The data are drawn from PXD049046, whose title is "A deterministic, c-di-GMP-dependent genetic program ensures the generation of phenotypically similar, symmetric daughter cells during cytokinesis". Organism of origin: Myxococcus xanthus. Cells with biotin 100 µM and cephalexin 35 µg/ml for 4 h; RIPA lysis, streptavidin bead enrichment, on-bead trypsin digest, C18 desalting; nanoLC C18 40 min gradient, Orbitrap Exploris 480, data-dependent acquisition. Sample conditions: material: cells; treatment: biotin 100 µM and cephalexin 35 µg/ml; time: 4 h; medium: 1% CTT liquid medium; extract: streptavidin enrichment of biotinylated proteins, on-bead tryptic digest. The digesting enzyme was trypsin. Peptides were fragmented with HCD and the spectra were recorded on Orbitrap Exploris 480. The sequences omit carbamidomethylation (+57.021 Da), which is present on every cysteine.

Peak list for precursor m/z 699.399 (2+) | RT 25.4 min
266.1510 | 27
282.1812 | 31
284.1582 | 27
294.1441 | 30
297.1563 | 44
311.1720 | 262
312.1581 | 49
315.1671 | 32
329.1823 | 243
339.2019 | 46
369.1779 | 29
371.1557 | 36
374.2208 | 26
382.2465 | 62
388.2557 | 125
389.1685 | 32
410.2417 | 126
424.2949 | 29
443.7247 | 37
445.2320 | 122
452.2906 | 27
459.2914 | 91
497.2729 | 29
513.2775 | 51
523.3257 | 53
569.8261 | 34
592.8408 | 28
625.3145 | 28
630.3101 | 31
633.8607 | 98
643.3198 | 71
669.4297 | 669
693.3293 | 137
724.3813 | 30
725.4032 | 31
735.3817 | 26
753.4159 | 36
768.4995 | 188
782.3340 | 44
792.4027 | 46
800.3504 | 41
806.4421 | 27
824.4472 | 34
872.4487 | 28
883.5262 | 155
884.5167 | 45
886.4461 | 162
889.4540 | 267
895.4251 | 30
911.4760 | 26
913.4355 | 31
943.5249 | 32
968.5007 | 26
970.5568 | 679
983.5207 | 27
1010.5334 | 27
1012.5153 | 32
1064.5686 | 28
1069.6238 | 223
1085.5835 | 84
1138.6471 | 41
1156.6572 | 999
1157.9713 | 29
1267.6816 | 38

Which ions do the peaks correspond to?
- y4+, 388.2557
- y5+, 459.2914
- y7+, 669.4297
- y8+, 768.4995
- y9+, 883.5262
- y10+, 970.5568
- y11+, 1069.6238
- y12+, 1156.6572
- b3+, 329.1823
- b6+, 630.3101
- y12-H2O+, 1138.6471
- y12-H2O++, 569.8261
- y13-NH3+, 1267.6816
- y13-H2O++, 633.8607
- b3-H2O+, 311.1720
- b3-NH3+, 312.1581
- b4-H2O+, 410.2417
- b5-H2O+, 497.2729
- internal-PLA, 282.1812
- internal-QSV-H2O, 297.1563
- internal-QSV, 315.1671
- internal-PLAG, 339.2019
- internal-SVSD, 389.1685
- internal-PLAGL, 452.2906
- internal-PLAGLA, 523.3257

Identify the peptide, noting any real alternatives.
LQSVSDVPLAGLAK
Reliability: 90%

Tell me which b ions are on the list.
b3 and b6.

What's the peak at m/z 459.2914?
Ion y5+ is the peak at m/z 459.2914: the last 5 residues (AGLAK), charge 1+.